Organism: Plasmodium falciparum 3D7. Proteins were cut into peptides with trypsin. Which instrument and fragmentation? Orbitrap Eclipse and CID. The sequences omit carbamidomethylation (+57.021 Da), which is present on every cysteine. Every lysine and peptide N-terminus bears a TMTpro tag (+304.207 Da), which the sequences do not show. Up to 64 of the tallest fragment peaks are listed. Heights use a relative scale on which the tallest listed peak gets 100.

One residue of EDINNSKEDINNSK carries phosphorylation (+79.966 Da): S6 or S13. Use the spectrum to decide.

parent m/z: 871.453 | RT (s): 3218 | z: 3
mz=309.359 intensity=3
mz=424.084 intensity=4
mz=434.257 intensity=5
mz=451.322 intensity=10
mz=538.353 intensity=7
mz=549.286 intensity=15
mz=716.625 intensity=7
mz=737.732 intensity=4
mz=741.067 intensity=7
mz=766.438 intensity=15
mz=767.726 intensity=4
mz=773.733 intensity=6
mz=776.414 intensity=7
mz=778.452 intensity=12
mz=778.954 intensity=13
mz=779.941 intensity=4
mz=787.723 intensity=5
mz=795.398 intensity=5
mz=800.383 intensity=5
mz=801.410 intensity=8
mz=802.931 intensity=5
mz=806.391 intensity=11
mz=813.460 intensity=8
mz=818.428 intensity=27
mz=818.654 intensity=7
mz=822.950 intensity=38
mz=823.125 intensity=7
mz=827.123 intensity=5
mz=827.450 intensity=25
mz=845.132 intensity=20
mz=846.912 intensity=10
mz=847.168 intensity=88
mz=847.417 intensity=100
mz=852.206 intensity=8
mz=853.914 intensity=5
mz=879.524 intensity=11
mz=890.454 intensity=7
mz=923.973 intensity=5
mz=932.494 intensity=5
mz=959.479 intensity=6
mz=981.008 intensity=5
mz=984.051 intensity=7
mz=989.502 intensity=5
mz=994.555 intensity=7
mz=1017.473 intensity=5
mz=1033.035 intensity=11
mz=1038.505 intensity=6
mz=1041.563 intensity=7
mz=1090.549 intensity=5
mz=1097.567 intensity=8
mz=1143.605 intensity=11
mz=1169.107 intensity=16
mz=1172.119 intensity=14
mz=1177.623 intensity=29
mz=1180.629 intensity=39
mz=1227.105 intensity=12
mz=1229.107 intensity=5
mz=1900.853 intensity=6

With the modification at S6, the peptide reads EDINNS[Phospho]KEDINNSK. The assignment to S6 agrees with y4 at 766.438, y8²⁺ at 778.452 and y5 at 879.524, while the assignment to S13 does not.

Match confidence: near certain
Peak assignments: 434.257 is b1 | 451.322 is y1 | 538.353 is y2 | 549.286 is b2 | 766.438 is y4 | 776.414 is b4 | 778.452 is y8²⁺ | 778.954 is y8²⁺ 13C | 818.428 is b9-H3PO4²⁺ | 879.524 is y5 | 890.454 is b5 | 959.479 is b6-H3PO4 | 994.555 is y6